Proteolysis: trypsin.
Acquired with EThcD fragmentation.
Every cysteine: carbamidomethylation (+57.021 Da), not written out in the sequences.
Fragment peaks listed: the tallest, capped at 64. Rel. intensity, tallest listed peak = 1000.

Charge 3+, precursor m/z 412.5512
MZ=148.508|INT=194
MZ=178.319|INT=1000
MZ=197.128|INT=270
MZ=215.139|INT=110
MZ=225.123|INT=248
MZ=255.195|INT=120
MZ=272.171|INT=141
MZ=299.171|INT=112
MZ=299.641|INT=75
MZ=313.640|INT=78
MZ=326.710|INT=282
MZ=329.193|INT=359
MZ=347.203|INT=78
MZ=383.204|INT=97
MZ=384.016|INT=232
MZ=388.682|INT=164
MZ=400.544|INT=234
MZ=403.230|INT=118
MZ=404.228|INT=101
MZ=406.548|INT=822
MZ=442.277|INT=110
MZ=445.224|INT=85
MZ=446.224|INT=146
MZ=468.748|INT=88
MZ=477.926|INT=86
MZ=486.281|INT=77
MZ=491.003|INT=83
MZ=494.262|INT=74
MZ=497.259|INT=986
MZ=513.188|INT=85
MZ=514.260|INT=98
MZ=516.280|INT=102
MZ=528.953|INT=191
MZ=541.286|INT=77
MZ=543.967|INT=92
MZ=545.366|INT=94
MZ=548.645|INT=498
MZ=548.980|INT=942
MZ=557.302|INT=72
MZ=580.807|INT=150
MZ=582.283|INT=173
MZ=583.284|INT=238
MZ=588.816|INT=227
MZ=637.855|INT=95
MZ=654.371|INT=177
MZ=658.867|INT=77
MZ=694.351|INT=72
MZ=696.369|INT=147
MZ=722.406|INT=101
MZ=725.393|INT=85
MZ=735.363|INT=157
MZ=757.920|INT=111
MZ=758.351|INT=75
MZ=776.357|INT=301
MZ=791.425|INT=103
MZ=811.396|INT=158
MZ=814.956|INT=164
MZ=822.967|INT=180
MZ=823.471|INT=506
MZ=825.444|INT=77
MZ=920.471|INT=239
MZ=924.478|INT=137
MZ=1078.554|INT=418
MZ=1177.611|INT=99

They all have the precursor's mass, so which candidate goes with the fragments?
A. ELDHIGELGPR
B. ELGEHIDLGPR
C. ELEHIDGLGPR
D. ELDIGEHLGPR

B

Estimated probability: 99%
Explained peaks: a(2) = 215.139, b(2)-H2O = 225.123, y(2) = 272.171, y(3) = 329.193, b(7)-H2O^2 = 388.682, y(7)^2 = 404.228, precursor-H2O^3 = 406.548, y(4) = 442.277, b(8)-H2O^2 = 445.224, c(4) = 446.224, y(8)^2 = 468.748, y(9)^2 = 497.259, z(5) = 541.286, y(5) = 557.302, c(5) = 583.284, z(6) = 654.371, c(6) = 696.369, b(7)-H2O = 776.357, z(7) = 791.425, c(7) = 811.396, z(8) = 920.471, c(8) = 924.478, c(10) = 1078.554